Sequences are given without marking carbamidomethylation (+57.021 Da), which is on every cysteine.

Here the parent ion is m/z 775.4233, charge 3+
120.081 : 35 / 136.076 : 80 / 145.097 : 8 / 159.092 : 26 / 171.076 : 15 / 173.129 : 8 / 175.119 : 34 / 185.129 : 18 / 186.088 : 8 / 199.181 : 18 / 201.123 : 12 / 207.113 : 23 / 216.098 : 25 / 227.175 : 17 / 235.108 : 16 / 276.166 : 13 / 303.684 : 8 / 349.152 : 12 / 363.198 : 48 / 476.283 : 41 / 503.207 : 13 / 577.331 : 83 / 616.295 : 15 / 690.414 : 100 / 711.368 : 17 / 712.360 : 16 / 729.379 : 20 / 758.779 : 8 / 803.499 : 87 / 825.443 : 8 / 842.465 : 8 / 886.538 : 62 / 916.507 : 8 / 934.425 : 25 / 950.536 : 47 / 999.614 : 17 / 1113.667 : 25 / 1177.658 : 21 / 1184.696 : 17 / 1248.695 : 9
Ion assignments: 136.076 immonium Y, 145.097 a2+, 173.129 int. LS-CO, 175.119 y1+, 185.129 int. LA, 186.088 int. AN, 199.181 int. LL-CO, 201.123 int. LS, 207.113 int. AY-CO, 216.098 int. TN, 227.175 int. LL, 235.108 int. AY, 276.166 y2+, 349.152 int. YAN, 363.198 y3+, 476.283 y4+, 503.207 b5+, 577.331 y5+, 616.295 b6+, 690.414 y6+, 711.368 b7-H2O+, 729.379 b7+, 803.499 y7+, 825.443 b8-NH3+, 842.465 b8+, 886.538 y8-CH4SO+, 950.536 y8+, 999.614 y9-CH4SO+, 1113.667 y10-CH4SO+, 1177.658 y10+, 1184.696 y11-CH4SO+, 1248.695 y11+
Match: ATNTDLLLAYANLM[Oxidation]LLTLSTR
Reliability: confident, 99%
Competing matches: -
Modified residues: oxidation on M14; Chemical formula: C102H174N26O33S; Mass error: +1.0 ppm; Bonds covered: 14 of 20; Precursor neutral mass: 2323.248 Da

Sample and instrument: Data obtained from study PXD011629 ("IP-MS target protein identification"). Experimental condition: material: SDS-PAGE gel band of immunoprecipitate; treatment: immunoprecipitation with monoclonal antibody; extract: antibody pull-down, in-gel digest. The proteins had been digested by trypsin. The fragmentation method was HCD.